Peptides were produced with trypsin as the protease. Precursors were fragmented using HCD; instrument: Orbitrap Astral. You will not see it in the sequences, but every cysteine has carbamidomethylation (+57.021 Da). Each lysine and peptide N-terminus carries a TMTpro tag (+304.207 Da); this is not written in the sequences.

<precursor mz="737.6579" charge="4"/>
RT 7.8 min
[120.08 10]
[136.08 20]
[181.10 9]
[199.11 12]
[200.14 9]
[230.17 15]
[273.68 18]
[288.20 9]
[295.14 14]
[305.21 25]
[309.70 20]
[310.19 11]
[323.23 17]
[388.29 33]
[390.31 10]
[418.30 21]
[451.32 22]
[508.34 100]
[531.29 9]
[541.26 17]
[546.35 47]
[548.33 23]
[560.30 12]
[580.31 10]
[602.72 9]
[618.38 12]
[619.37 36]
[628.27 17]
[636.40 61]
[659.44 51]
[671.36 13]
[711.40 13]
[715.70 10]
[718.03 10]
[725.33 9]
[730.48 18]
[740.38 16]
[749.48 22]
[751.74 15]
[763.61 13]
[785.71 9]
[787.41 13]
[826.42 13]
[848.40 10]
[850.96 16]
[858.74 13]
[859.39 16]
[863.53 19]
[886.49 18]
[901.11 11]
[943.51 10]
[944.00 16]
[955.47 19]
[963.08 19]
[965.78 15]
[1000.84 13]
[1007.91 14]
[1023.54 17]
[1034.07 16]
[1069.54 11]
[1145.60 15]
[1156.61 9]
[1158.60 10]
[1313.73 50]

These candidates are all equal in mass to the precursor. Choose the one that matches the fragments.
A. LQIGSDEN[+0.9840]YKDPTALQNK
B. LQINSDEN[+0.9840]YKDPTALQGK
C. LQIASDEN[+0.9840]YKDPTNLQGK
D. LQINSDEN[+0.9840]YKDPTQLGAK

Answer: C

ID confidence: high
Peak assignments:
ion	m/z
y1	451.32
y2	508.34
y3	636.40
y4	749.48
y5	863.53
b1	418.30
b2	546.35
b3	659.44
b4	730.48
b10^2	886.49
b11^2	944.00
b15^2	1156.61
y3-18	618.38
y3-17	619.37
y3-17^2	310.19
y8-17^2	580.31
b8-18	1158.60
a1	390.31
internal PT-18	181.10
internal PT	199.11
internal KD	548.33
internal N[+0.9840]YK	711.40
internal N[+0.9840]YKD	826.42
imm(Y)	136.08
cleaved tag	305.21